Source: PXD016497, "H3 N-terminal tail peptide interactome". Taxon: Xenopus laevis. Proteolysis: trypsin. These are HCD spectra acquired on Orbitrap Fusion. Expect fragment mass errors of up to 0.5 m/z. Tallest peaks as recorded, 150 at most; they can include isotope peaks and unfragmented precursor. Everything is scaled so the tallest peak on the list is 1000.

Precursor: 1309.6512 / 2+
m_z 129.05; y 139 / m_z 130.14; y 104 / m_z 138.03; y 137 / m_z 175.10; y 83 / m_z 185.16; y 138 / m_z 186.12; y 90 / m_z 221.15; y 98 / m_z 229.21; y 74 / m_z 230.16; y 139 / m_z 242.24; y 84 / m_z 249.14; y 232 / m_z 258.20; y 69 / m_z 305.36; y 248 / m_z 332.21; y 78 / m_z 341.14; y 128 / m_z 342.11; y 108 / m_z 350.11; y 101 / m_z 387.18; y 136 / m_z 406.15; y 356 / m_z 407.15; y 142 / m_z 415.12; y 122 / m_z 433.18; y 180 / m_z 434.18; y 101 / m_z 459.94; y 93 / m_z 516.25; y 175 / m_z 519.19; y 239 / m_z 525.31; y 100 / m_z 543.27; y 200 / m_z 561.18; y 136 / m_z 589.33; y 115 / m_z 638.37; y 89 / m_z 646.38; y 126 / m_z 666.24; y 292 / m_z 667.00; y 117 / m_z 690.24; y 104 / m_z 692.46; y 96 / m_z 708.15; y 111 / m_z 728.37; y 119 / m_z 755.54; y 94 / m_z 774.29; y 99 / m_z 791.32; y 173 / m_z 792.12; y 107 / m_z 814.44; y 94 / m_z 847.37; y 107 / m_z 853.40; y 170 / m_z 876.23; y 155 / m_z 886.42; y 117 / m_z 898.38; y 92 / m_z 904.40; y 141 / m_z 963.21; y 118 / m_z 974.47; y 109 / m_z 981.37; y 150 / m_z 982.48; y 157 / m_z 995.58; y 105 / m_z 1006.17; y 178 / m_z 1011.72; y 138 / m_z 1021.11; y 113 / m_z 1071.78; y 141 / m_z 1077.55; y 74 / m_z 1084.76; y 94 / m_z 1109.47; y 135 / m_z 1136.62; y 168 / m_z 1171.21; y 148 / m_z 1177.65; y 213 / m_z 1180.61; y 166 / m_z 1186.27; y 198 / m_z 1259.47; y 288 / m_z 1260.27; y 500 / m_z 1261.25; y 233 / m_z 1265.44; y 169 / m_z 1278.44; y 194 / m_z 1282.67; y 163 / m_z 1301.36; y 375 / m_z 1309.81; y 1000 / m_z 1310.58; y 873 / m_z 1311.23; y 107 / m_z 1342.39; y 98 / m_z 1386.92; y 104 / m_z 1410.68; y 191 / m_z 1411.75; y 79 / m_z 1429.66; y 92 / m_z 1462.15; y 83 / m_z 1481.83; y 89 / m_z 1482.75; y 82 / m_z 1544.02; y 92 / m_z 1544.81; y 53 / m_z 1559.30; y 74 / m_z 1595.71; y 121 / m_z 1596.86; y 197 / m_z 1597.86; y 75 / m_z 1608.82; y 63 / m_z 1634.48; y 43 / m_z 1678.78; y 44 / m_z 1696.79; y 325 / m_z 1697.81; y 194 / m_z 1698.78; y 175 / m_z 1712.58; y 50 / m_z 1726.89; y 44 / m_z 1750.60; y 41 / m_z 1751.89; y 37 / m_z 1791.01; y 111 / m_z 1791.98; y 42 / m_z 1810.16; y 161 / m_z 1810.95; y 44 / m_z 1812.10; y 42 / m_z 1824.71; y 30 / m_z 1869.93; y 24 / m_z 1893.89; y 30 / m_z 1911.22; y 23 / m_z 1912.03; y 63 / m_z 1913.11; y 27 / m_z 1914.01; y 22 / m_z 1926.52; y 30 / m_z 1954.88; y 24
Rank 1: TFTTQETITNAETAKEWFLTSAK - 0.99
Modified residues: none; Elemental formula: C117H180N28O40; Monoisotopic mass: 2617.2912 Da; Error: -1.3 ppm; Explained intensity: 31%; Bonds covered: 16 of 22; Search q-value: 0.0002; From protein: Glucose-6-phosphate isomerase (gpi.L, A0A1L8GL32); Location: 211-233; Protein's organism: Xenopus laevis; Neutral mass: 2617.288 Da; Residues whose order the peaks leave open: Q5-E6, E12-T13, A14-K15, E16-W17, S21-K23
Fragment ions: [(129.05, "y1-H2O"), (221.15, "a2"), (249.14, "b2"), (305.36, "y3"), (332.21, "b3-H2O"), (350.11, "b3"), (406.15, "y4"), (433.18, "b4-H2O"), (519.19, "y5"), (561.18, "b5-H2O"), (666.24, "y6"), (690.24, "b6-H2O"), (708.15, "b6"), (791.32, "b7-H2O"), (904.40, "b8-H2O"), (981.37, "y8"), (995.58, "a9"), (1084.76, "y19 2+"), (1109.47, "y9 or a10"), (1180.61, "y10"), (1259.47, "y22 2+"), (1410.68, "y12"), (1411.75, "y12 M+1"), (1481.83, "y13"), (1482.75, "y13 M+1"), (1595.71, "y14"), (1678.78, "y15-H2O"), (1696.79, "y15"), (1697.81, "y15 M+1"), (1810.16, "y16"), (1893.89, "y17-NH3"), (1911.22, "y17")]